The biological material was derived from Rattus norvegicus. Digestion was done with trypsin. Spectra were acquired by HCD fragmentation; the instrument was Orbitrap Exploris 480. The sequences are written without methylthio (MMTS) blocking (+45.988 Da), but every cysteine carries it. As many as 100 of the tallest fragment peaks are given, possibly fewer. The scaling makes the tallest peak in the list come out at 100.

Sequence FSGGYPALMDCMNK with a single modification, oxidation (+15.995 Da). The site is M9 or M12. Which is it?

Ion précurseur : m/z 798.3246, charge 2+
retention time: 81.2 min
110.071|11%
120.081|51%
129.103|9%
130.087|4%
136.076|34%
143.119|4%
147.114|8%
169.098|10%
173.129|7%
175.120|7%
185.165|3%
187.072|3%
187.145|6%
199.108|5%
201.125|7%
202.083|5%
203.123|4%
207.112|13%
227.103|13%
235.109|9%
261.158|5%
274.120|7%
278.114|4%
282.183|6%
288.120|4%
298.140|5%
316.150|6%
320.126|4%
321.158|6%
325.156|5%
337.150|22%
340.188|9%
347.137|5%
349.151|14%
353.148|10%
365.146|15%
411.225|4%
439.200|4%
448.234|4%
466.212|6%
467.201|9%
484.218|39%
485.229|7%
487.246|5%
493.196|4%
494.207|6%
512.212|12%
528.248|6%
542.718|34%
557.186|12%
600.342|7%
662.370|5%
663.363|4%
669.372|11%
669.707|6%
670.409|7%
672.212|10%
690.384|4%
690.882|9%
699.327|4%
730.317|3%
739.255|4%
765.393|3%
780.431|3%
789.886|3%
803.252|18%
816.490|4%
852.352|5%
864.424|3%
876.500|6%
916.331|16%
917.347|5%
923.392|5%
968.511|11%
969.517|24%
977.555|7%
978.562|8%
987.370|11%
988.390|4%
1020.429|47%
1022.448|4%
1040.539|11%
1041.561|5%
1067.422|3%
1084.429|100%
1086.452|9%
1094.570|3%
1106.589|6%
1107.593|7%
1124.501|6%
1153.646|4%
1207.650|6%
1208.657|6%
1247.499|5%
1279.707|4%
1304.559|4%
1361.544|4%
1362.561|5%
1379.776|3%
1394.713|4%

Localization to M12 is in line with y4 at 557.186 and y5 at 672.212; localization to M9 is not. The residue carrying it is M12: FSGGYPALMDCM[Oxidation]NK.

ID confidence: confident, 99%
Interpreted peaks: y1 +K = 147.114, y2 +N = 261.158, y4 +CM[Oxidation] = 557.186, y5 +D = 672.212, y6 +M = 803.252, y7 +L = 916.331, y8 +A = 987.370, y9 +P = 1084.429, y9 2+ = 542.718, y10 +Y = 1247.499, y12 +GG = 1361.544, b2 +FS = 235.109, b4 +GG = 349.151, b5 +Y = 512.212, y1-H2O = 129.103, y1-NH3 = 130.087, y6-CH4SO = 739.255, y9-CH4SO = 1020.429, y9-NH3 = 1067.422, b3-H2O = 274.120, b5-H2O = 494.207, a2 = 207.112, a4 = 321.158, a5 = 484.218, SGG internal = 202.083, GGY internal = 278.114, PAL internal = 282.183, SGGY internal = 365.146, PALMD internal = 528.248, Imm-F = 120.081, Imm-Y = 136.076